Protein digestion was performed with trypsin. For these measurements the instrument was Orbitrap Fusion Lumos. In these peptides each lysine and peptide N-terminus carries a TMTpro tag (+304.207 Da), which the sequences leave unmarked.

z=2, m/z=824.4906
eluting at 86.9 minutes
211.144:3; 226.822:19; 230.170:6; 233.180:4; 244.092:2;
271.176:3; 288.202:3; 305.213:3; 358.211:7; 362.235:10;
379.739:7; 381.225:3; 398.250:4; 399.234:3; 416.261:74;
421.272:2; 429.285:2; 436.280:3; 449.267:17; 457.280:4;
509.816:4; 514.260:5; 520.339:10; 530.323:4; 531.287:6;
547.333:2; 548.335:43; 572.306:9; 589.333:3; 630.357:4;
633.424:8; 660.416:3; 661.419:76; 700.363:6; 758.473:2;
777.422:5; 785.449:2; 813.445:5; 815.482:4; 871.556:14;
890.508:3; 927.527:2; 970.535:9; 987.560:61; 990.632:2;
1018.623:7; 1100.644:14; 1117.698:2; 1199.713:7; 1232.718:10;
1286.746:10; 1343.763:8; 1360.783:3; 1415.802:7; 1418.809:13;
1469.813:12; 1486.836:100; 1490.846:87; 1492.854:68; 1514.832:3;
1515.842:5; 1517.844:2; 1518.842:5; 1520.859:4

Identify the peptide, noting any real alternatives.
GSVIPLFVDQIR
Confidence: 0.99

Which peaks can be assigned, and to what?
211.144 is IP internal; 244.092 is DQ internal; 271.176 is y2-NH3; 288.202 is y2; 305.213 is cleaved tag; 358.211 is PLF internal; 362.235 is b1; 398.250 is y3-H2O; 399.234 is y3-NH3; 416.261 is y3; 421.272 is a2; 449.267 is b2; 457.280 is PLFV internal; 514.260 is y4-NH3; 520.339 is a3; 530.323 is b3-H2O; 531.287 is y4; 548.335 is b3; 572.306 is PLFVD internal; 630.357 is y5; 633.424 is a4; 661.419 is b4; 700.363 is PLFVDQ internal; 758.473 is b5; 777.422 is y6; 815.482 is parent-H2O++; 871.556 is b6; 890.508 is y7; 970.535 is y8-NH3; 987.560 is y8; 990.632 is a7; 1018.623 is b7; 1100.644 is y9; 1117.698 is b8; 1199.713 is y10; 1232.718 is b9; 1286.746 is y11; 1360.783 is b10

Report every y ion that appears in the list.
y2, y3, y4, y5, y6, y7, y8, y9, y10 and y11.

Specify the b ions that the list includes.
b1, b2, b3, b4, b5, b6, b7, b8, b9 and b10.